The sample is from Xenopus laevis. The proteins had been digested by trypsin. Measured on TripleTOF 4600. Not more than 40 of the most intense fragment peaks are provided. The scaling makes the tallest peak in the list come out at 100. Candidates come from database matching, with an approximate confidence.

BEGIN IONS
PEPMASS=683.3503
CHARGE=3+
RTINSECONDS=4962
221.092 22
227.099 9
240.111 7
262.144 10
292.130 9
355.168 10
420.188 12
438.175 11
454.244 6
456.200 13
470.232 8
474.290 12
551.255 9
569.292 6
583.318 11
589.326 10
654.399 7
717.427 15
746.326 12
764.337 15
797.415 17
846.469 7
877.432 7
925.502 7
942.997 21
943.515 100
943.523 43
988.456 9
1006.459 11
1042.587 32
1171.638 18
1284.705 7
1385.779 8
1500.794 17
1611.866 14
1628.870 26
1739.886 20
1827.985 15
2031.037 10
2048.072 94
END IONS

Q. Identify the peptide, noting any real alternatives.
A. YGAQQDTIEVPEKDLVDK
Estimated confidence: 99%

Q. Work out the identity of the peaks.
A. y8+ = 943.515, y9+ = 1042.587, y14+ = 1628.870, b2+ = 221.092, y17++ = 942.997, y15-NH3+ = 1739.886, y10+ = 1171.638, y13+ = 1500.794, y6+ = 717.427, y16+ = 1827.985, b7+ = 764.337, y4+ = 474.290, b7-H2O+ = 746.326, b4+ = 420.188, int PEKDL = 583.318, b9+ = 1006.459, y2+ = 262.144, y5+ = 589.326, b9-H2O+ = 988.456, b3+ = 292.130, y12+ = 1385.779, int PEKD = 470.232, y8-H2O+ = 925.502, y7+ = 846.469, b8+ = 877.432, y11+ = 1284.705

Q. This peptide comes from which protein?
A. DNA replication licensing factor mcm2 (mcm2, P55861), residues 833 to 850.

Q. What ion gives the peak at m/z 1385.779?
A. m/z 1385.779 corresponds to y12+, i.e. the last 12 residues (TIEVPEKDLVDK), charge 1+.